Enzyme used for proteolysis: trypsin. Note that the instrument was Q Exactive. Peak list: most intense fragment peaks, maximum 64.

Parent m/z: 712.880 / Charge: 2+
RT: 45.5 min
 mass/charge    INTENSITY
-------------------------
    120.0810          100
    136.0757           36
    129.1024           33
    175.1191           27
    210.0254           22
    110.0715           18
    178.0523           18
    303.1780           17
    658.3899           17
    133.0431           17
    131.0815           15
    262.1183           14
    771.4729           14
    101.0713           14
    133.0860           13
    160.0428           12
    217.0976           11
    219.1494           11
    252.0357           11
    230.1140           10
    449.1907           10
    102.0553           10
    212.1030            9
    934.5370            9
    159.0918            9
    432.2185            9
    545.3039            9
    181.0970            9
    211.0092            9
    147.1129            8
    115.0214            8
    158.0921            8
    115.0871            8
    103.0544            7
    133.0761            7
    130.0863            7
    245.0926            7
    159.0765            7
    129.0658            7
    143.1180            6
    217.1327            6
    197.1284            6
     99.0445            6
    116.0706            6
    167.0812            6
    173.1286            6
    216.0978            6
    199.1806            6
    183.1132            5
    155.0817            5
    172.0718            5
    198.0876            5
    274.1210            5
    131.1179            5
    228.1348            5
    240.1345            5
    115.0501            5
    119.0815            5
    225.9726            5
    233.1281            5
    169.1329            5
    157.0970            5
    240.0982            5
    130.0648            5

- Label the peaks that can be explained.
  imm(Q) (101.0713); imm(E) (102.0553); imm(F) (120.0810); imm(Y) (136.0757); y1-NH3 (158.0921); y1 (175.1191); b2-NH3 (245.0926); b2 (262.1183); y2 (303.1780); y3 (432.2185); y4 (545.3039); y5 (658.3899); y6 (771.4729); y7 (934.5370)

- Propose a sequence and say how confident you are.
  1. FNTQYILLEQR (99%)

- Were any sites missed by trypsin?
  Missed sites: 0.

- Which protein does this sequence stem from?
  Helicase SKI2W (skiv2l.L, A0A8J1LGY7), residues 1023 to 1033; the same sequence is also encoded elsewhere (other genes: 1).

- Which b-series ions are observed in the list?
  b2.

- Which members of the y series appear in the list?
  y1, y2, y3, y4, y5, y6 and y7.